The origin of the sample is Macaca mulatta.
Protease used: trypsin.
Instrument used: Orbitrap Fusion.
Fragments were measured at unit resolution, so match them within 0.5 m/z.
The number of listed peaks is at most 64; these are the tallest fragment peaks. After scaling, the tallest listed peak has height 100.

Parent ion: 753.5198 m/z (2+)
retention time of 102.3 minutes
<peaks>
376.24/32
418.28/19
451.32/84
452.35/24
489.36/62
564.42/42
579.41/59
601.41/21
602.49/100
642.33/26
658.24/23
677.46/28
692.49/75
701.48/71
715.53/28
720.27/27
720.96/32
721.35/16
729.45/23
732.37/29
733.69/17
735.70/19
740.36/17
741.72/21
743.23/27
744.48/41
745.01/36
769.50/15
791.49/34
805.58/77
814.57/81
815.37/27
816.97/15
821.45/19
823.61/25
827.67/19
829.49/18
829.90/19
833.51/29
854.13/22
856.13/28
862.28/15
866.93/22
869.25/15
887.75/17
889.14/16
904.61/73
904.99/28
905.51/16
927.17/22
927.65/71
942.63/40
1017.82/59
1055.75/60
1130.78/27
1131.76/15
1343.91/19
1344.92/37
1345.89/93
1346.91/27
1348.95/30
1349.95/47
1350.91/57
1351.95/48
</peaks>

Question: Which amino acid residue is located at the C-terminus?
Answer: Lysine [K].

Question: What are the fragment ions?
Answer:
376.24 b1
451.32 y1
452.35 y1 isotope
489.36 b2
579.41 y2
602.49 b3
692.49 y3
701.48 b4
744.48 precursor-H2O^2
805.58 y4
814.57 b5
815.37 b5 isotope
904.61 y5
927.65 b6
1017.82 y6
1055.75 b7
1130.78 y7
1131.76 y7 isotope

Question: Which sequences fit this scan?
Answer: (tmtpro)-ALLVLLQK(tmtpro) (99%)

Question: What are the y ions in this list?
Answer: y1, y2, y3, y4, y5, y6 and y7.

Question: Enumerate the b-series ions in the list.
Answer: b1, b2, b3, b4, b5, b6 and b7.

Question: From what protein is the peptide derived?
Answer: BPI fold containing family B member 2 (BPIFB2, A0A5F7Z812), residues 156 to 163; it is shared, with other genes numbering 1.

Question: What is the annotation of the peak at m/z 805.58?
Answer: m/z 805.58: y4, the last 4 residues (LLQK), charge 1+.